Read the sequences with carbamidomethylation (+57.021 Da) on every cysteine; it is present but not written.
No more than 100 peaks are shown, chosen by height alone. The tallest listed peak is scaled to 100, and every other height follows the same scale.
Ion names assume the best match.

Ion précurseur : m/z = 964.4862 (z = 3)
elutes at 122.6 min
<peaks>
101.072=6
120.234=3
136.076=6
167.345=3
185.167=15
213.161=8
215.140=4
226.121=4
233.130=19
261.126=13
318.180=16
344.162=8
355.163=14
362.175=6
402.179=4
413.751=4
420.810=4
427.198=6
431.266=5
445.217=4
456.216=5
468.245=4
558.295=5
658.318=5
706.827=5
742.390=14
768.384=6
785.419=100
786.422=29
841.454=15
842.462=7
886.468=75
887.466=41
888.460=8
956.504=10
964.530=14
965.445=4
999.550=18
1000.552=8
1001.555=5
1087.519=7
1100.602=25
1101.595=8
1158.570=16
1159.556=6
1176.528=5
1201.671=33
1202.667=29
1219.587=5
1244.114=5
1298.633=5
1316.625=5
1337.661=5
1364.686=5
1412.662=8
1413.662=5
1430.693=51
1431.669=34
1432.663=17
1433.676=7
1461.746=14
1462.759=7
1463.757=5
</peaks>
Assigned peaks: imm(Q) at 101.072; imm(Y) at 136.076; a2+ at 185.167; b2+ at 213.161; TI internal at 215.140; PQ internal at 226.121; PY-CO internal at 233.130; PY internal at 261.126; y3+ at 318.180; PYT-H2O internal at 344.162; PQE internal at 355.163; PYT internal at 362.175; TYH internal at 402.179; y4+ at 431.266; PQEI internal at 468.245; b13-H2O++ at 706.827; b6+ at 742.390; y7-NH3+ at 768.384; y7+ at 785.419; y7+ iso1 at 786.422; b7+ at 841.454; b7+ iso1 at 842.462; y8+ at 886.468; y8+ iso1 at 887.466; b8+ at 956.504; y9+ at 999.550; y9+ iso1 at 1000.552; y9+ iso2 at 1001.555; b9+ at 1087.519; y10+ at 1100.602; b10+ at 1158.570; y11+ at 1201.671; y11+ iso1 at 1202.667; b12-H2O+ at 1298.633; b12+ at 1316.625; y12+ at 1364.686; b13-H2O+ at 1412.662; b13-H2O+ iso1 at 1413.662; b13+ at 1430.693; y13+ at 1461.746; y13+ iso1 at 1462.759; y13+ iso2 at 1463.757
Peptide call: IVQTYHVN[+0.9840]MAGTNPYTTITPQEINGK (confident)
Mods: deamidation on N8
Monoisotopic mass: 2890.4171 Da
Precursor mass error: +6.8 ppm
Share of listed intensity explained: 82%
Protein: Alpha-actinin-1 (ACTN1, P12814)

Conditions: Organism of origin: Homo sapiens. Experimental condition: material: cell line. The proteins were cleaved with trypsin. Fragmentation technique: HCD.